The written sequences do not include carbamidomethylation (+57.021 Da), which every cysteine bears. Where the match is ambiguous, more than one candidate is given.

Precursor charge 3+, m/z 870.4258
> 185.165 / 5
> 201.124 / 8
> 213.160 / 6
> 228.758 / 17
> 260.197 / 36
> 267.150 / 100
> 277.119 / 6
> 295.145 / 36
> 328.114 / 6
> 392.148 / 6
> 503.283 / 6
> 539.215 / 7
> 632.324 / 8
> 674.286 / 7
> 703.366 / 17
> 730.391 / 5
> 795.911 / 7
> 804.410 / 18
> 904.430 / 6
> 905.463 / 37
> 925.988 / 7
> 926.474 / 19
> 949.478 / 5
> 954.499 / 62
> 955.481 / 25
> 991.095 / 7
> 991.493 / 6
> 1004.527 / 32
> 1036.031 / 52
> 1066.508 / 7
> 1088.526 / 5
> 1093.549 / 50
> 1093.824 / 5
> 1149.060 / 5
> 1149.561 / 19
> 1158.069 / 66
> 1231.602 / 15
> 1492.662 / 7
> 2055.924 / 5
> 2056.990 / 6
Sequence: FFEDYGLFMREGIVTTAEQDIK
Match confidence: 99%
Also possible: none close
Modified residues: none | Chemical formula: C119H177N27O37S | Intensity explained: 83% | Cleavages seen: 16 of 21 | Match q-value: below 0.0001 | Species: Mus musculus | Order taken from the database: L7-F8, R10-G12, Q19-D20, I21-K22
Identified fragments: y2 (260.197), y4 (503.283), y5 (632.324), y6 (703.366), y7 (804.410), y8 (905.463), y9 (1004.527), y13++ (730.391), y14++ (795.911), y16++ (925.988), y17++ (954.499), y18++ (1036.031), y19++ (1093.549), y20++ (1158.069), y21++ (1231.602), b2 (295.145), b4 (539.215), b12 (1492.662), y20-H2O++ (1149.060), y20-NH3++ (1149.561), a2 (267.150), internal-IV-CO (185.165), internal-VT (201.124), internal-IV (213.160), internal-FE (277.119), internal-FED (392.148)

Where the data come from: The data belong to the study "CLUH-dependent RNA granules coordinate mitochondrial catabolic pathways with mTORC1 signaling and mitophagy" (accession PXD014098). The sample was prepared from Mus musculus. The study asks how the mRNA-binding protein CLUH organises mitochondrial metabolism in liver cells in response to nutrients. Label-free proteomics compared primary hepatocytes from liver-specific Cluh knockout mice and wild-type littermates, under basal glucose-rich medium and after 2 h of HBSS starvation. Recorded for this sample: material: primary hepatocytes; genotype: liver-specific Cluh knockout. The digesting enzyme was trypsin. Data were collected with HCD fragmentation on Q Exactive.